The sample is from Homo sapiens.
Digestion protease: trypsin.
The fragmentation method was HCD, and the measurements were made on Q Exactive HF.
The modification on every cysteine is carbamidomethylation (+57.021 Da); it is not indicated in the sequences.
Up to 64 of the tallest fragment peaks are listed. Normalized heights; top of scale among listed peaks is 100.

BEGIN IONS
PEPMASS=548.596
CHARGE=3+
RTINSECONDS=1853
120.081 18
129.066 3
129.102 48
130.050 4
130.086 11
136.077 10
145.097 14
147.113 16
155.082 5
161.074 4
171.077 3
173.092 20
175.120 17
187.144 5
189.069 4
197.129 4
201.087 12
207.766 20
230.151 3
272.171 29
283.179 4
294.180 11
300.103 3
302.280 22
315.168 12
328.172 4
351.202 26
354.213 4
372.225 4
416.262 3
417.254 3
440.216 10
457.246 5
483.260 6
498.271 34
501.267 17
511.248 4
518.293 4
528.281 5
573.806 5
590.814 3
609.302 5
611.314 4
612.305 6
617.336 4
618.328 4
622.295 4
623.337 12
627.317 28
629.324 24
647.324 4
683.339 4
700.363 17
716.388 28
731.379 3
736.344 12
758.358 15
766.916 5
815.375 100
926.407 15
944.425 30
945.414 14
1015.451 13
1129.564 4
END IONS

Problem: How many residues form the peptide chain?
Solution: 15 residues in total.

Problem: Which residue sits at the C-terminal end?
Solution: Lysine, written K.

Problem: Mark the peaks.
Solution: y1 147.11; y2 294.18; y3 351.20; y4 498.27; y5 627.32; y6 758.36; y7 815.38; y8 944.43; y9 1015.45; y13(2+) 736.34; b2 173.09; b4 372.23; b5 501.27; b6 629.32; b6(2+) 315.17; b7 700.36; y1-H2O 129.10; y1-NH3 130.09; y5-H2O 609.30; y8-H2O 926.41; b2-H2O 155.08; b3-H2O 283.18; b4-H2O 354.21; b5-H2O 483.26; b6-H2O 611.31; b6-NH3 612.31; b7-NH3 683.34; a2 145.10; internal GM-CO 161.07; internal GM 189.07; internal AE 201.09; internal TK 230.15; imm(F) 120.08

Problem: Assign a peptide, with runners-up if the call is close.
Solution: {"ATKAEQAEGMEFGFK": "99%"}

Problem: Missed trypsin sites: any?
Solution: Total missed: 1 (after K3).

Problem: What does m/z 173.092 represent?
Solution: The peak at m/z 173.092 comes from b2, that is, the first 2 residues (AT), charge 1+.

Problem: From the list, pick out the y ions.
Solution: y1, y2, y3, y4, y5, y6, y7, y8, y9 and y13.

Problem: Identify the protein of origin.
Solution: Periaxin (PRX, Q9BXM0), residues 786 to 800.